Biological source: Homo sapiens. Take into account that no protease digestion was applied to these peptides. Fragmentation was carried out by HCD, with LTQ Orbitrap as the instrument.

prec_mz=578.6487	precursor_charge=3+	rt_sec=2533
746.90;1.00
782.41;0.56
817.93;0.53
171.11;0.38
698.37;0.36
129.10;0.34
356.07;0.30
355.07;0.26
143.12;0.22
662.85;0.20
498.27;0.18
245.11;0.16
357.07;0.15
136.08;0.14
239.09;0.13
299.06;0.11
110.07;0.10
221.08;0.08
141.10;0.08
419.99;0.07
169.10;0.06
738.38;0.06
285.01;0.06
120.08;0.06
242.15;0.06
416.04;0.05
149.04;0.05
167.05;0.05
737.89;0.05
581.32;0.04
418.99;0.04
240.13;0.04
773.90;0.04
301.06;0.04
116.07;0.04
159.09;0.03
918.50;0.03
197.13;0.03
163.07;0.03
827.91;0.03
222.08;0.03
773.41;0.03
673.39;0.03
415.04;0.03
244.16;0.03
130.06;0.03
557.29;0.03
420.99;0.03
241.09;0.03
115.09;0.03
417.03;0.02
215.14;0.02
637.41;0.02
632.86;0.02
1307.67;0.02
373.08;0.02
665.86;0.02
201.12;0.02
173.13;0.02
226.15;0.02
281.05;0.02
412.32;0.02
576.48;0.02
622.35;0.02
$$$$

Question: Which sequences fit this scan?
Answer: VAAPAYSRALSRQLSSG
Reliability: 99%
Other possibilities: n/a

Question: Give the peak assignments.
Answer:
ion	m/z
y2	163.07
y9	918.50
y11^2	581.32
y12^2	662.85
y13^2	698.37
y14^2	746.90
y14^3	498.27
y15^2	782.41
y16^2	817.93
b2	171.11
b3	242.15
b12^2	622.35
y12-NH3	1307.67
y14-H2O^2	737.89
y14-NH3^2	738.38
y15-H2O^2	773.41
y15-NH3^2	773.90
a2	143.12
internal-AP-CO	141.10
internal-AP	169.10
internal-LS-CO	173.13
internal-LS	201.12
internal-AAP	240.13
imm Y	136.08